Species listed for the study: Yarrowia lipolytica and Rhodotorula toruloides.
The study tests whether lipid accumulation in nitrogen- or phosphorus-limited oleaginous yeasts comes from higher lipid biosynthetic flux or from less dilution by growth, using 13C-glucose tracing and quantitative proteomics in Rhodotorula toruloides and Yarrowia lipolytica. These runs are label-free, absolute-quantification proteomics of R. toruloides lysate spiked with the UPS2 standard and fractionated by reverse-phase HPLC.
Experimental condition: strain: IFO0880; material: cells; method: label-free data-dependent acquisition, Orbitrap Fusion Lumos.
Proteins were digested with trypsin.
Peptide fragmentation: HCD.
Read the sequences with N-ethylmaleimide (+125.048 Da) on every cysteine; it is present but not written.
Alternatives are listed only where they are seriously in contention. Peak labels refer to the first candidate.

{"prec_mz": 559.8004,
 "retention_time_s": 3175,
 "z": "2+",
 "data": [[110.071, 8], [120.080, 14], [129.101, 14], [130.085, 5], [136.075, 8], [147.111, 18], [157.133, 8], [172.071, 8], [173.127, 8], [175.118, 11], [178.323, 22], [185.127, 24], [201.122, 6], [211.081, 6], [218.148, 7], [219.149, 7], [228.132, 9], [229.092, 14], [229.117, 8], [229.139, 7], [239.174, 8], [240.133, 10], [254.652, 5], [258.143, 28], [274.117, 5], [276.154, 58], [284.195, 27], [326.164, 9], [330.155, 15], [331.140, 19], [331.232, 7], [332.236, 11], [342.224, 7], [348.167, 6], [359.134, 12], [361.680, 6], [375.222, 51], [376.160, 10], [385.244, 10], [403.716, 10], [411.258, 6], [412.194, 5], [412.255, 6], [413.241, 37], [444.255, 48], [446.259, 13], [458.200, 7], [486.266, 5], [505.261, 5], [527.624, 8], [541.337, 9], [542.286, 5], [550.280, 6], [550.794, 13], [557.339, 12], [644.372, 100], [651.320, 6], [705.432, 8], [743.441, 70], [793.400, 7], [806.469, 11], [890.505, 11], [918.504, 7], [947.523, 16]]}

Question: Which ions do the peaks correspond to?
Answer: 175.118 y1; 444.255 y4; 557.339 y5; 644.372 y6; 743.441 y7; 890.505 y8; 947.523 y9; 172.071 b2; 229.092 b3; 376.160 b4; 211.081 b3-18; 359.134 b4-17; 458.200 b5-17; 348.167 a4; 550.794 precursor-18(2+); 120.080 immonium F

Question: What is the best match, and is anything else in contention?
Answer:
1. GNGFVSLPTAR (almost certain)